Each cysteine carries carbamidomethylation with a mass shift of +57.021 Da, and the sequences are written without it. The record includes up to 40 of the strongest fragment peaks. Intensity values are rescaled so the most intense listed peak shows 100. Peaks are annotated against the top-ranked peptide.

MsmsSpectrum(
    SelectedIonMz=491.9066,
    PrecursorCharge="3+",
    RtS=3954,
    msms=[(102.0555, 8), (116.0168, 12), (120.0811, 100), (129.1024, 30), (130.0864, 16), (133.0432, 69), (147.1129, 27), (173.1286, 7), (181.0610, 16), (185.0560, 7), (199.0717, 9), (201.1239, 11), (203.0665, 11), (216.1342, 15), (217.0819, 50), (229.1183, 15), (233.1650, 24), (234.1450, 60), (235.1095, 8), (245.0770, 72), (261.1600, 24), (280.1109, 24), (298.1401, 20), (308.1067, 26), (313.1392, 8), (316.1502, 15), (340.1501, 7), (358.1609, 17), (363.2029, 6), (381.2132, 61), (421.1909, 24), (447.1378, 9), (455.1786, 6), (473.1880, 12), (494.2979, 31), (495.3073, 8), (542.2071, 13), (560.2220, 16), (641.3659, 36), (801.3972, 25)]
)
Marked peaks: 147.1129 y1+ +K, 234.1450 y2+ +S, 381.2132 y3+ +F, 494.2979 y4+ +L, 641.3659 y5+ +F, 801.3972 y6+ +C, 245.0770 b2+ +DE, 358.1609 b3+ +I, 473.1880 b4+ +D, 560.2220 b5+ +S, 129.1024 y1-H2O+, 130.0864 y1-NH3+, 216.1342 y2-H2O+, 363.2029 y3-H2O+, 340.1501 b3-H2O+, 455.1786 b4-H2O+, 542.2071 b5-H2O+, 217.0819 a2+, 173.1286 int SL-CO, 185.0560 int DS-H2O, 201.1239 int SL, 203.0665 int DS, 229.1183 int ID, 233.1650 int FL-CO, 235.1095 int FS, 261.1600 int FL, 280.1109 int CF-CO, 298.1401 int IDS-H2O, 308.1067 int CF, 316.1502 int IDS, 421.1909 int LCF, 102.0555 E immonium, 120.0811 F immonium, 133.0432 C(cam) immonium
Leading candidate: DEIDSLCFLFSK
ID confidence: near certain
Could also be: nothing close
PTMs: only the fixed ones; Monoisotopic mass: 1472.6857 Da; Precursor error: +8.3 ppm; Intensity explained: 94%; Neutral mass: 1472.698 Da; Specificity: one end was not made by the enzyme

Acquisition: Protease for the digest: trypsin. MS used: Q Exactive.